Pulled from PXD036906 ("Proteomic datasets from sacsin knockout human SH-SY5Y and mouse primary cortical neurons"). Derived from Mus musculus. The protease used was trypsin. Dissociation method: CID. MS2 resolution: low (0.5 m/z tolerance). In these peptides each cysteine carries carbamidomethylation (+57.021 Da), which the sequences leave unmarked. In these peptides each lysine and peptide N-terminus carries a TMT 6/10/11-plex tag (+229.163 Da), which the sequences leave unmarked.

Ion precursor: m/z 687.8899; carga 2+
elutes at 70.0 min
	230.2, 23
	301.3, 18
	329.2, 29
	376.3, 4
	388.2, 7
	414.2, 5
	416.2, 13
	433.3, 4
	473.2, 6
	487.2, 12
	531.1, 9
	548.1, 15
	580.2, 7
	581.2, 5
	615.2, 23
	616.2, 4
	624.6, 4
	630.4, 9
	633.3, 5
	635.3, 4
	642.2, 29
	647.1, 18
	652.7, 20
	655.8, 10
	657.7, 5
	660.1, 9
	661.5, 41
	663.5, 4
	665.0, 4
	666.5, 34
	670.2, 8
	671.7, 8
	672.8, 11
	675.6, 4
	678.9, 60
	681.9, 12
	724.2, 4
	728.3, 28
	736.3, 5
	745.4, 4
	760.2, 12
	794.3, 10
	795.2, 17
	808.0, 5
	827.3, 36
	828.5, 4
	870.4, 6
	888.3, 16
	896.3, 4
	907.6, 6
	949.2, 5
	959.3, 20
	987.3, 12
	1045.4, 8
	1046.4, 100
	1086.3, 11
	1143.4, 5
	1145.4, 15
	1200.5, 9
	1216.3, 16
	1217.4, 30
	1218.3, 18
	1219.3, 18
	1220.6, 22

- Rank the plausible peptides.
  1. VSAQLVCVGGR 99%

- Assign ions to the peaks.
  {"y_5": 548.1, "y_6": 647.1, "y_7": 760.2, "y_8": 888.3, "y_9": 959.3, "y_10": 1046.4, "b_1": 329.2, "b_2": 416.2, "b_3": 487.2, "b_4": 615.2, "b_5": 728.3, "b_6": 827.3, "b_7": 987.3, "b_8": 1086.3, "b_9": 1143.4, "b_10": 1200.5, "y_5-NH3": 531.1, "precursor-H2O++": 678.9, "b_4 13C": 616.2}

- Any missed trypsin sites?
  No.

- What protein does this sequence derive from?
  Transmembrane protein 8B (Tmem8b, B1AWJ4), residues 364 to 374.

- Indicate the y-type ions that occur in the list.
  y5, y6, y7, y8, y9 and y10.